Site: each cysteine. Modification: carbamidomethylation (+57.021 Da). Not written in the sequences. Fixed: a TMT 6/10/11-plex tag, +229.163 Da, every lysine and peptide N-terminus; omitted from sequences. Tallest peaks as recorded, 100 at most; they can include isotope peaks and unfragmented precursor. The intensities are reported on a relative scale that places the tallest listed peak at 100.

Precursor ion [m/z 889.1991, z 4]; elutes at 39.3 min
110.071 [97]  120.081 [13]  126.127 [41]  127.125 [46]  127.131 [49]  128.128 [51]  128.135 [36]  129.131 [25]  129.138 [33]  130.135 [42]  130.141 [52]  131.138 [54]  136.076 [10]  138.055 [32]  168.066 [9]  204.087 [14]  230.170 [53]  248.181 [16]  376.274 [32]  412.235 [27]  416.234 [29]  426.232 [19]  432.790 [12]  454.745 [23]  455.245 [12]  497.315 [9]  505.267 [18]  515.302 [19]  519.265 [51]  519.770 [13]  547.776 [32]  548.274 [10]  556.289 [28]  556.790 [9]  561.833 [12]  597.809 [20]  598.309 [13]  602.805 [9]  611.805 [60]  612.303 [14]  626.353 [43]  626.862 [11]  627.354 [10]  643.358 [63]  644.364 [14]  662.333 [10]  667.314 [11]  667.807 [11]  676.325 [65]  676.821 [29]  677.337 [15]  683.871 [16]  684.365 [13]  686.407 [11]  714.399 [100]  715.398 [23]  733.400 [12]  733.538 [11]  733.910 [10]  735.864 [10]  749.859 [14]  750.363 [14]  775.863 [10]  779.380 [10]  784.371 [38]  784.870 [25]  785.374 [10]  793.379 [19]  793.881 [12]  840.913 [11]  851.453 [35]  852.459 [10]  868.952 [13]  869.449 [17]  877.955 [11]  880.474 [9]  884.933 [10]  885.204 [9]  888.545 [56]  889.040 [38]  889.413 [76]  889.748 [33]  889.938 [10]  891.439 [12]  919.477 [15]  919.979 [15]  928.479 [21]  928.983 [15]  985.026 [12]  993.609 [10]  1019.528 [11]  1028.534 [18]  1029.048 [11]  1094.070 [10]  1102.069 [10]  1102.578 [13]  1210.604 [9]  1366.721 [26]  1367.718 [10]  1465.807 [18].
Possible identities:
- ADVQAHGEGQEFSITCLVDEEEM[+15.9949]KK (high)
Intensity explained: 69%
Bond coverage: 16 of 24
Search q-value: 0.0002
Species: Homo sapiens
Measured neutral mass: 3552.767 Da
Stretches of unproven order: A1-D2, C16-M23
Matched peaks: [(376.274, "y1"), (733.538, "y2"), (877.955, "y10++"), (928.479, "y11++"), (985.026, "y12++"), (1028.534, "y13++"), (1102.069, "y14++"), (416.234, "b2"), (515.302, "b3"), (643.358, "b4"), (714.399, "b5"), (851.453, "b6"), (426.232, "b6++"), (454.745, "b7++"), (519.265, "b8++"), (547.776, "b9++"), (611.805, "b10++"), (676.325, "b11++"), (749.859, "b12++"), (793.379, "b13++"), (868.952, "y10-H2O++"), (869.449, "y10-NH3++"), (919.477, "y11-H2O++"), (891.439, "b7-NH3"), (602.805, "b10-H2O++"), (667.314, "b11-H2O++"), (667.807, "b11-NH3++"), (784.371, "b13-H2O++"), (840.913, "b14-H2O++"), (686.407, "a5"), (884.933, "p-NH3++++"), (110.071, "immonium H"), (120.081, "immonium F"), (230.170, "intact tag"), (126.127, "tag reporter"), (127.125, "tag reporter"), (127.131, "tag reporter"), (128.128, "tag reporter"), (128.135, "tag reporter"), (129.131, "tag reporter"), (129.138, "tag reporter"), (130.135, "tag reporter"), (130.141, "tag reporter"), (131.138, "tag reporter"), (455.245, "b7++ iso1"), (519.770, "b8++ iso1"), (548.274, "b9++ iso1"), (612.303, "b10++ iso1"), (644.364, "b4 iso1"), (676.821, "b11++ iso1"), (715.398, "b5 iso1"), (750.363, "b12++ iso1"), (784.870, "b13-H2O++ iso1"), (785.374, "b13-H2O++ iso2"), (793.881, "b13++ iso1"), (852.459, "b6 iso1"), (919.979, "y11-H2O++ iso1"), (928.983, "y11++ iso1"), (1102.578, "y14++ iso1")]

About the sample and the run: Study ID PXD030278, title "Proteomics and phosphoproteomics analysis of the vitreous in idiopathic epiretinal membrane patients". The sample was prepared from Homo sapiens. Vitreous lysed with protease and phosphatase inhibitors, acetone-precipitated, trypsin-digested, TMT-labelled, high-pH RP fractionated into 9 fractions, IMAC phosphopeptide enrichment; nanoLC-MS/MS on Orbitrap Exploris 480 with FAIMS, DDA HCD. Conditions of this sample: material: vitreous humor. The proteins were cleaved with trypsin. Fragmentation by HCD; spectra measured on Orbitrap Exploris 480.